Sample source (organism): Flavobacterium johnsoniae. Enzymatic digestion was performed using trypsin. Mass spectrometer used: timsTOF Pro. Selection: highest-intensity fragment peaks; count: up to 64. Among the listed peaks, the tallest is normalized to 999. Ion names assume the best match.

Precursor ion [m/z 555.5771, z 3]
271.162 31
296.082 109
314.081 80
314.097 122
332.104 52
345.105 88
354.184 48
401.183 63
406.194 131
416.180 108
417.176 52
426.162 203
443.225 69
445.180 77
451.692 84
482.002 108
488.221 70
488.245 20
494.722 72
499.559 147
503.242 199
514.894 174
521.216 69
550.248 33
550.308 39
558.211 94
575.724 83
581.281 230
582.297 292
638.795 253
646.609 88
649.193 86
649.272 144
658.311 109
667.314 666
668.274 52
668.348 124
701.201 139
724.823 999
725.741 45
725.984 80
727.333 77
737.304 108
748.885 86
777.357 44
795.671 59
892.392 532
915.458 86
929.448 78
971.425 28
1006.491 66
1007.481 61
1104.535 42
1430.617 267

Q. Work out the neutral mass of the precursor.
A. The expression (m/z − 1.00728) × 3 evaluates to 1663.709 Da.

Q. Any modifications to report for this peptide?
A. Yes. What should be reported: carbamidomethylation on C14.

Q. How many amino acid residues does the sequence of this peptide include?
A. The peptide has 15 residues.

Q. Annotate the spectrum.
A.
mz,ion
406.194,y3 +AC[Carbamidomethyl]R
521.216,y4 +D
649.272,y5 +Q
777.357,y6 +K
892.392,y7 +D
503.242,y8 2+ +I
1104.535,y9 +V
581.281,y10 2+ +G
638.795,y11 2+ +D
667.314,y12 2+ +G
724.823,y13 2+ +D
332.104,b3 +DTD
494.722,y8-NH3 2+
658.311,y12-H2O 2+
1430.617,y13-H2O
314.097,b3-H2O
737.304,b14-NH3 2+
345.105,int DGDG
443.225,int KQDA

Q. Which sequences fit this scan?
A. DTDGDGVIDKQDAC[Carbamidomethyl]R 99%